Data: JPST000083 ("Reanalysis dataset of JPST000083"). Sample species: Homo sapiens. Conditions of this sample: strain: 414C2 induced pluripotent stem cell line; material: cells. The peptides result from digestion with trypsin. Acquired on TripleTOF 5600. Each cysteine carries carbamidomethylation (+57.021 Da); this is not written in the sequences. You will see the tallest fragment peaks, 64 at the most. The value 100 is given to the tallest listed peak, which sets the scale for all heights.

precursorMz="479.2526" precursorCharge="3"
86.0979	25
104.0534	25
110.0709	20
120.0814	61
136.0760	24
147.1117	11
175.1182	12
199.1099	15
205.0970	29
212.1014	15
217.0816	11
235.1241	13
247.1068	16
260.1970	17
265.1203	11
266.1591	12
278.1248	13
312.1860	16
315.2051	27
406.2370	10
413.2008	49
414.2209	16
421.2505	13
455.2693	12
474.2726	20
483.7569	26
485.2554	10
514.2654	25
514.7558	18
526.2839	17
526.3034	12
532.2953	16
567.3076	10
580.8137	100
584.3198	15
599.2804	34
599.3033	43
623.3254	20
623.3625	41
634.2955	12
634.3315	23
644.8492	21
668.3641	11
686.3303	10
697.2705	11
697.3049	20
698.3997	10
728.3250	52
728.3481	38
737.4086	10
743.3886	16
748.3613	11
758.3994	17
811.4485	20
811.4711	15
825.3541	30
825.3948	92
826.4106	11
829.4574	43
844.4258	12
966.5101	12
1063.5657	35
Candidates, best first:
* FGAPPHAGGGIGLER - high
Modifications: none
Molecular formula: C64H98N20O18
Error: -0.6 ppm
Intensity explained: 31%
Source protein: Aspartate--tRNA ligase, cytoplasmic (DARS1, P14868)
Location: 461-475
Order taken from the database: A7-I11, G12-E14
Assignments: 86.0979 [immonium L/I]; 110.0709 [immonium H]; 120.0814 [immonium F]; 175.1182 [y1]; 205.0970 [b2]; 474.2726 [y4]; 483.7569 [y10^2+]; 532.2953 [y11^2+]; 580.8137 [y12^2+]; 644.8492 [y14^2+]; 811.4485 [y9-18]; 829.4574 [y9]; 966.5101 [y10]; 1063.5657 [y11]